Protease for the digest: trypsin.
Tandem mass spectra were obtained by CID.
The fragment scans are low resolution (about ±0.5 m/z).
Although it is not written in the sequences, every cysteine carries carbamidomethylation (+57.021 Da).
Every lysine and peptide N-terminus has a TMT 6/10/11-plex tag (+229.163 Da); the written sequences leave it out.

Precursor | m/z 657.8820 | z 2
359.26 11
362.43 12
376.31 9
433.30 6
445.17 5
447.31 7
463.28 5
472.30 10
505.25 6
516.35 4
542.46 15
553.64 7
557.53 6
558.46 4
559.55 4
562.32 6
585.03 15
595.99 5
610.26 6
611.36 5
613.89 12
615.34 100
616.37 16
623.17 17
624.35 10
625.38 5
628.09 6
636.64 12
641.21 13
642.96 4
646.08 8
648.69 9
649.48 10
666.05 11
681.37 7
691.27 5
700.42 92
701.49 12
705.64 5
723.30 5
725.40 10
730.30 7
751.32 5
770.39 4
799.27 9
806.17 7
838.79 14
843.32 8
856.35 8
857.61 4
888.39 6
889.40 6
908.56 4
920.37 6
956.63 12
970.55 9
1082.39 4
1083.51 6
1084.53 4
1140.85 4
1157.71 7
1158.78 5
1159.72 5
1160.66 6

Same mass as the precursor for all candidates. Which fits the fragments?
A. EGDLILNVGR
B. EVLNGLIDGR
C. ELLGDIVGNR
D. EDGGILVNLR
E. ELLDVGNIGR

E
Matched b and y ions: 6 for A, 5 for B, 9 for C, 4 for D and 14 for E.

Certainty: high, 99%
Ion assignments: y5 = 516.35; y6 = 615.34; y7 = 730.30; y8 = 843.32; y9 = 956.63; b1 = 359.26; b2 = 472.30; b4 = 700.42; b5 = 799.27; b6 = 856.35; b7 = 970.55; b8 = 1083.51; p-H2O(2+) = 648.69; y6 13C = 616.37; b4 13C = 701.49; b8 13C = 1084.53